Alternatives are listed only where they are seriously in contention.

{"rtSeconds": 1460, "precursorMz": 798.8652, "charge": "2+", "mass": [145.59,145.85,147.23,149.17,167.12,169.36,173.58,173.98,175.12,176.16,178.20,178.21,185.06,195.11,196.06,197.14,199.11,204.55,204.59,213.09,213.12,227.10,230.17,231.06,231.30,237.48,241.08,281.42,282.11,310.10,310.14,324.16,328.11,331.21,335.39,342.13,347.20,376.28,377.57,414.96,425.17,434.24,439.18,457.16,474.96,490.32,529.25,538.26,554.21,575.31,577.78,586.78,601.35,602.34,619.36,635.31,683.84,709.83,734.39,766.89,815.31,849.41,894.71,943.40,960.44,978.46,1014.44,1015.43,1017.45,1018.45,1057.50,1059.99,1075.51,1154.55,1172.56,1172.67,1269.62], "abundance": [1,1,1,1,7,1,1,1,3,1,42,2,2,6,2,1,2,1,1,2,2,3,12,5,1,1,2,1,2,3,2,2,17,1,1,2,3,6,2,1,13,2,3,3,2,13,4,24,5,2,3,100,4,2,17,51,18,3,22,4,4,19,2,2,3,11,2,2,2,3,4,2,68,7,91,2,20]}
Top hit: DDPPPPEDDENK[TMT6plex]
Chance of being right: 0.99
Molecular formula: C64[13C]4H102N15[15N]O28; Calculated monoisotopic mass: 1595.7154 Da; Share of listed intensity explained: 83%; Backbone bonds with an ion: 10 of 11; Protein match: S-phase kinase-associated protein 1 (Skp1, Q9WTX5); Residues: 67-78; Residues whose order the peaks leave open: none
Marked peaks:
m/z 167.12: internal PP-CO
m/z 195.11: internal PP
m/z 199.11: internal PE-CO
m/z 213.09: internal DP
m/z 227.10: internal PE
m/z 230.17: intact tag
m/z 231.06: b2
m/z 310.10: b3-H2O
m/z 310.14: internal DPP
m/z 324.16: internal PPE
m/z 328.11: b3
m/z 342.13: internal PED
m/z 376.28: y1
m/z 425.17: b4
m/z 439.18: internal PPED
m/z 457.16: internal PEDD
m/z 490.32: y2
m/z 529.25: y7-H2O(2+)
m/z 538.26: y7(2+)
m/z 554.21: internal PPEDD
m/z 577.78: y8-H2O(2+)
m/z 586.78: y8(2+)
m/z 601.35: y3-H2O
m/z 602.34: y3-NH3
m/z 619.36: y3
m/z 635.31: y9(2+)
m/z 683.84: y10(2+)
m/z 734.39: y4
m/z 849.41: y5
m/z 960.44: y6-H2O
m/z 978.46: y6
m/z 1057.50: y7-H2O
m/z 1075.51: y7
m/z 1154.55: y8-H2O
m/z 1172.56: y8
m/z 1269.62: y9

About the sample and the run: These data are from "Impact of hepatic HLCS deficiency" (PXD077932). Derived from Mus musculus. Recorded for this sample: run type: fraction series; material: liver; genotype: Hlcs floxed; time: 24 h fasted; tmt mix: eGFP-injected control and iCre-injected Hlcs liver knockout; fraction: 14. Cleaved with trypsin. Run on Orbitrap Fusion Lumos, fragmented with HCD.